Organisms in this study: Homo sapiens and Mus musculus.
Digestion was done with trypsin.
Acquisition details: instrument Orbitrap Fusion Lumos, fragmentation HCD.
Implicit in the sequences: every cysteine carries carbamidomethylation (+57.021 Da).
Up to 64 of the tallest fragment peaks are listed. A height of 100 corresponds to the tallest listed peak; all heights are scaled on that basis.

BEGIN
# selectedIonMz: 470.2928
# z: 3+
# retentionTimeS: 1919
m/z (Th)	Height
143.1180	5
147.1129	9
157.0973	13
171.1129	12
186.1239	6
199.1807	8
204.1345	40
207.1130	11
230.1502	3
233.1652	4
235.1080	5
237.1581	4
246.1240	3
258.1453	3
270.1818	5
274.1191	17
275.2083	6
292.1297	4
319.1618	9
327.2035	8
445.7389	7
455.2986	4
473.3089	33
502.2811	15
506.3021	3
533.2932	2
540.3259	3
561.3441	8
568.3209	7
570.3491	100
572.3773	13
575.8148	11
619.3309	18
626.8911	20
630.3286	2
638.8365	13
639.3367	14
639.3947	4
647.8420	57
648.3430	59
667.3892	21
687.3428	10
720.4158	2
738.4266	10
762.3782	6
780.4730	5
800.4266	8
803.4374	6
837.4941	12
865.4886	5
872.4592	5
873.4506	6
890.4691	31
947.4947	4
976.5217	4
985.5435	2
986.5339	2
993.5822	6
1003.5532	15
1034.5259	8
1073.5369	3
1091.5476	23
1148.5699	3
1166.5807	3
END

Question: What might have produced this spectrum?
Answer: (+43.01)-LIPRNTVVPTKK (85%)

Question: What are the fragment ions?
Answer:
147.1129  y1+
157.0973  b1+
237.1581  y4++
270.1818  b2+
275.2083  y2+
327.2035  internal-PTK
455.2986  y4-H2O+
473.3089  y4+
561.3441  y10-H2O++
568.3209  internal-PRNTV
570.3491  y10++
572.3773  y5+
626.8911  y11++
667.3892  internal-PRNTVV
720.4158  b6-H2O+
738.4266  b6+
837.4941  b7+

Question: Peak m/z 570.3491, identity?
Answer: m/z 570.3491 represents y10++, namely the last 10 residues (PRNTVVPTKK), charge 2+.

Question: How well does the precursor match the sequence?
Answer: Using the theoretical m/z of 470.2927, one obtains an error of +0.3 ppm.

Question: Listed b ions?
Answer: b1, b2, b6 and b7.

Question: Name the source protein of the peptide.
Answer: Endoplasmic reticulum chaperone BiP (HSPA5, P11021, Homo sapiens), residues 436 to 447; number of other genes with the same peptide: 1.